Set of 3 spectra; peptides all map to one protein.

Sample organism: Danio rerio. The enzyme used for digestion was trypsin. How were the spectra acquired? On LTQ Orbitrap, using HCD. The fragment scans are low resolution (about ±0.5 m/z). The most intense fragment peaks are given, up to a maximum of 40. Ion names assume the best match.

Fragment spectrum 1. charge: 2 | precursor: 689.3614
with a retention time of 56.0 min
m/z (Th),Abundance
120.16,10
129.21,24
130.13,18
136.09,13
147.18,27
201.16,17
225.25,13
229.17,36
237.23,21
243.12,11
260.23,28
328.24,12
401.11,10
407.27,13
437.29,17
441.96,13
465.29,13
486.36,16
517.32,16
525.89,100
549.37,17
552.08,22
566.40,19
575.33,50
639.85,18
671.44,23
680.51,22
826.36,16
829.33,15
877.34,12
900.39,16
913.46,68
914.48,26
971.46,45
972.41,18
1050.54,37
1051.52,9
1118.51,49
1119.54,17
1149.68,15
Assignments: 147.18 y1 +K, 260.23 y2 +I, 407.27 y3 +F, 549.37 y5 +AA, 826.36 y7 +YN, 913.46 y8 +S, 1050.54 y9 +H, 525.89 y9 2+, 1149.68 y10 +V, 575.33 y10 2+, 639.85 y11 2+ +E, 229.17 b2 +VE, 328.24 b3 +V, 465.29 b4 +H, 829.33 b7 +SYN, 900.39 b8 +A, 971.46 b9 +A, 486.36 b9 2+, 1118.51 b10 +F, 243.12 y2-NH3, 566.40 y10-H2O 2+, 201.16 a2, 437.29 a4, 680.51 precursor-H2O 2+, 120.16 imm F, 136.09 imm Y, 914.48 y8 M+1, 972.41 b9 M+1, 1051.52 y9 M+1, 1119.54 b10 M+1
Leading candidate: VEVHSYNAAFIK
Certainty: confident

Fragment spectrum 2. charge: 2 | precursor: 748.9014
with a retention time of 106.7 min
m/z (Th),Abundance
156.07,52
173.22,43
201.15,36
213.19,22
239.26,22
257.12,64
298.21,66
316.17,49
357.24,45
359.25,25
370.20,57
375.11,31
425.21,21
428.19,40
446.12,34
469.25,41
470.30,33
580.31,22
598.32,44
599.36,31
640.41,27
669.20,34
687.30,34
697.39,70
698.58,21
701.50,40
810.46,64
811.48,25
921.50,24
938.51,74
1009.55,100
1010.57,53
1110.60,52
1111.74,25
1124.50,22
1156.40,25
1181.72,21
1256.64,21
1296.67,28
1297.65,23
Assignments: 156.07 y1 +H, 257.12 y2 +T, 370.20 y3 +L, 469.25 y4 +V, 598.32 y5 +E, 697.39 y6 +V, 810.46 y7 +I, 938.51 y8 +Q, 1009.55 y9 +A, 1110.60 y10 +T, 1181.72 y11 +A, 1296.67 y12 +D, 201.15 b2 +IS, 316.17 b3 +D, 687.30 b7, 580.31 y5-H2O, 921.50 y8-NH3, 298.21 b3-H2O, 173.22 a2, 359.25 a4, 698.58 y6 M+1, 811.48 y7 M+1, 1010.57 y9 M+1, 1111.74 y10 M+1, 1297.65 y12 M+1
Leading candidate: ISDATAQIVEVLTH
Certainty: confident

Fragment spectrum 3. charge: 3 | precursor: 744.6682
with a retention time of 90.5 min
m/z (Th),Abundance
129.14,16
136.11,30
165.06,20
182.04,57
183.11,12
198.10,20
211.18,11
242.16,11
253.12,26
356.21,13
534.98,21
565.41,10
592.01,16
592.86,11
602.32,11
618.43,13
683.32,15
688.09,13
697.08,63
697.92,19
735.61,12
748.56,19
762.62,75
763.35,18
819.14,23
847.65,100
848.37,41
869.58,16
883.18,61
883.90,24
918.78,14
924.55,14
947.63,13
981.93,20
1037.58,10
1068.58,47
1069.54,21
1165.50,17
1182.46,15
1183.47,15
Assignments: 182.04 y1 +Y, 253.12 y2 +A, 356.21 b3 +AFH, 618.43 b5 +M(+15.99)D, 1182.46 b9, 592.01 b9 2+, 697.08 b11 2+ +PL, 762.62 b12 2+ +M, 819.14 b13 2+ +I, 847.65 b14 2+ +G, 565.41 b14 3+, 883.18 b15 2+ +A, 918.78 b16 2+ +A, 763.35 b6-H2O, 688.09 b11-H2O 2+, 136.11 imm Y
Leading candidate: AFHM(+15.99)DYYHTPLMIGAAGSAY
Certainty: fairly confident

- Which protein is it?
  Vitellogenin 7 precursor (vtg7, A3KMS4).

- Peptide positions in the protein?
  ISDATAQIVEVLTH (303-316), AFHMDYYHTPLMIGAAGSAY (630-649), VEVHSYNAAFIK (983-994).

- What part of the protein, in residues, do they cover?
  covered=46; length=1358 residues; coverage=3%